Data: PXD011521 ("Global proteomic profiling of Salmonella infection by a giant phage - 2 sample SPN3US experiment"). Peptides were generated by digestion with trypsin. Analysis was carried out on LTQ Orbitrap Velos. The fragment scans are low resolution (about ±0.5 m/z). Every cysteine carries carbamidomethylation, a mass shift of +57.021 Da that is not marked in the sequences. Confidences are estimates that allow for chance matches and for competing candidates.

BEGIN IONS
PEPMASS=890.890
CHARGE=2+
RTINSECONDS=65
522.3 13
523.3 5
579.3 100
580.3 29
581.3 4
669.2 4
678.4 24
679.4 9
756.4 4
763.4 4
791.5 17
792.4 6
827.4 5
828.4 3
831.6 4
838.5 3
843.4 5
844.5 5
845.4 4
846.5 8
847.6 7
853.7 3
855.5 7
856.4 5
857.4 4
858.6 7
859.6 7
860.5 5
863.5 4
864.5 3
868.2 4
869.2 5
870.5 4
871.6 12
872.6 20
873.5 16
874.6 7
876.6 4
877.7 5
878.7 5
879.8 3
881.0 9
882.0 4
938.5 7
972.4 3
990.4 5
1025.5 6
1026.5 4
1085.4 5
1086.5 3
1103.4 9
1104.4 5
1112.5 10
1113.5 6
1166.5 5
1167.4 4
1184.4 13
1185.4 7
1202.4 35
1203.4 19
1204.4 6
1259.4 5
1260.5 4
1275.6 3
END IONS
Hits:
  AGDM[Oxidation]DYSSFLVGPSYR: secure, 99%
Modifications: oxidation on M4 | Theoretical neutral mass: 1779.7774 Da | Bond coverage: 8 of 15 | Neutral mass: 1779.765 Da
Peak labels: y4 at 522.3 | y5 at 579.3 | y6 at 678.4 | y7 at 791.5 | y8 at 938.5 | y9 at 1025.5 | y10 at 1112.5 | y11 at 1275.6 | b6 at 669.2 | b9 at 990.4 | b10 at 1103.4 | b11 at 1202.4 | b12 at 1259.4 | b10-H2O at 1085.4 | b11-H2O at 1184.4 | y4 13C at 523.3 | y5 13C at 580.3 | y6 13C at 679.4 | y7 13C at 792.4 | y9 13C at 1026.5 | b10-H2O 13C at 1086.5 | b10 13C at 1104.4 | y10 13C at 1113.5 | b11-H2O 13C at 1185.4 | b11 13C at 1203.4 | b12 13C at 1260.5